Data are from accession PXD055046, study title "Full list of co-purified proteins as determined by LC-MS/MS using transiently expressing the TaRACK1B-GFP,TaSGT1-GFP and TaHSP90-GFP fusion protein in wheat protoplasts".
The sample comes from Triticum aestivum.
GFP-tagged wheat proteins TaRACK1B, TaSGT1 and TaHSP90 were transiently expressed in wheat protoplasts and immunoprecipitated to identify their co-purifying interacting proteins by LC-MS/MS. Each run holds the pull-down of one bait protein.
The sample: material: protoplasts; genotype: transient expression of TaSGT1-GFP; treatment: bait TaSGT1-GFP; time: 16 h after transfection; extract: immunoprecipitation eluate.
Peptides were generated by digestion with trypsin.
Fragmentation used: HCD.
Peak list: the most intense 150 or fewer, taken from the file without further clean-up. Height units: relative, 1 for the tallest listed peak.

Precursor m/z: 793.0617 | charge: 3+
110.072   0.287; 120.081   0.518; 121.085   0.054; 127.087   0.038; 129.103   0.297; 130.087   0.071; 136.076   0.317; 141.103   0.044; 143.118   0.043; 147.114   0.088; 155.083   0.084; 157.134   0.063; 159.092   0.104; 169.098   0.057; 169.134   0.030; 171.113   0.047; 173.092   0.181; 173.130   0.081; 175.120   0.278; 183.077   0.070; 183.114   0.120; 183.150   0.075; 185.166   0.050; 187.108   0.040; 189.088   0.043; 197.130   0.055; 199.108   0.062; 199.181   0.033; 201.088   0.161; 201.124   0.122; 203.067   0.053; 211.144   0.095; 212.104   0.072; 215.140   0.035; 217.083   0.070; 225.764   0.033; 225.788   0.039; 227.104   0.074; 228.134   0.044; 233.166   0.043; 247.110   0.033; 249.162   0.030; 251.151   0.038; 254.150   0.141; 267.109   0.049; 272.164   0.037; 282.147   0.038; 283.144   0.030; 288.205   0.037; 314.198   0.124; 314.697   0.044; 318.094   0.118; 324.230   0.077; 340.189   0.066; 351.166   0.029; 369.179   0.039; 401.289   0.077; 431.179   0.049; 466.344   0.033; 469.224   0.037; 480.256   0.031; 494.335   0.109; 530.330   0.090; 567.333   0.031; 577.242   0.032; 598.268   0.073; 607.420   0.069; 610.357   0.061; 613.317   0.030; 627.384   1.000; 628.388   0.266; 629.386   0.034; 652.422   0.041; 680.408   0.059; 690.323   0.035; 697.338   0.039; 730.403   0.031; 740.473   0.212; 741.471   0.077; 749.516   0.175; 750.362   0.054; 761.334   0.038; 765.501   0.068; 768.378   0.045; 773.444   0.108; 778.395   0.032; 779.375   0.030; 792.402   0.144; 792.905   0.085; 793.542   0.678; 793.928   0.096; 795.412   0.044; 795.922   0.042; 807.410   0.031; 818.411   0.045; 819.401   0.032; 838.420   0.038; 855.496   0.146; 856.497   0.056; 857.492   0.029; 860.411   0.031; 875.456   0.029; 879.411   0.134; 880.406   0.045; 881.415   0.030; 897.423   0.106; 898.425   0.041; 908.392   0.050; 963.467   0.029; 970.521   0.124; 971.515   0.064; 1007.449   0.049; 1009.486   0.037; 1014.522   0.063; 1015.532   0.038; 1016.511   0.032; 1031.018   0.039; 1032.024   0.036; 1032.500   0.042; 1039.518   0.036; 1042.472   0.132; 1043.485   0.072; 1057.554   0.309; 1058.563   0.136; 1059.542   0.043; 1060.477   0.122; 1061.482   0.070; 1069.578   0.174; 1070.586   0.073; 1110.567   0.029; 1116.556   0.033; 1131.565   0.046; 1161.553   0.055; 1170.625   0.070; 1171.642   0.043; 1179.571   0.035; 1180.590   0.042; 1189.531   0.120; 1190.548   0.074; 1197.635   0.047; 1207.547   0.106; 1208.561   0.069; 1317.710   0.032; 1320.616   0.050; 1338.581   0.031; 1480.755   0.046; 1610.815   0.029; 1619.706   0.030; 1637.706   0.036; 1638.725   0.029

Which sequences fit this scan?
1) EAVSMIHEYFLSDDIPELIR [very strong]

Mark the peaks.
110.072 Imm-H | 120.081 Imm-F | 121.085 Imm-F+i | 136.076 Imm-Y | 143.118 internal AV-CO | 169.098 internal VS-H2O | 171.113 internal AV | 173.092 a2 | 173.130 internal LS-CO | 175.120 y1 | 183.077 b2-H2O | 183.114 internal LS-H2O | 183.150 internal IP-CO | 187.108 internal VS | 199.108 internal PE-CO | 201.088 b2 | 201.124 internal LS | 203.067 internal SD | 211.144 internal IP | 227.104 internal PE | 251.151 internal IH | 267.109 internal HE | 272.164 a3 | 282.147 b3-H2O | 288.205 y2 | 314.198 y5²⁺ | 314.697 y5²⁺+i | 318.094 internal SDD | 340.189 internal IPE | 369.179 b4-H2O | 401.289 y3 | 431.179 internal LSDD | 469.224 internal SMIH | 530.330 y4 | 577.242 internal HEYF | 610.357 y5-NH3 | 627.384 y5 | 628.388 y5+i | 629.386 y5+2i | 740.473 y6 | 741.471 y6+i | 750.362 b7-H2O | 768.378 b7 | 855.496 y7 | 856.497 y7+i | 879.411 b8-H2O | 897.423 b8 | 898.425 b8+i | 970.521 y8 | 1031.018 y17-NH3²⁺ | 1039.518 y17²⁺ | 1042.472 b9-H2O | 1057.554 y9 | 1058.563 y9+i | 1060.477 b9 | 1061.482 b9+i | 1170.625 y10 | 1189.531 b10-H2O | 1207.547 b10 | 1208.561 b10+i | 1317.710 y11 | 1320.616 b11 | 1480.755 y12 | 1619.706 b14-H2O | 1637.706 b14

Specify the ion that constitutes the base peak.
Ion y5 is the peak at m/z 627.384: the last 5 residues (PELIR), charge 1+.

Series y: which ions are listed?
y1, y2, y3, y4, y5, y6, y7, y8, y9, y10, y11, y12 and y17.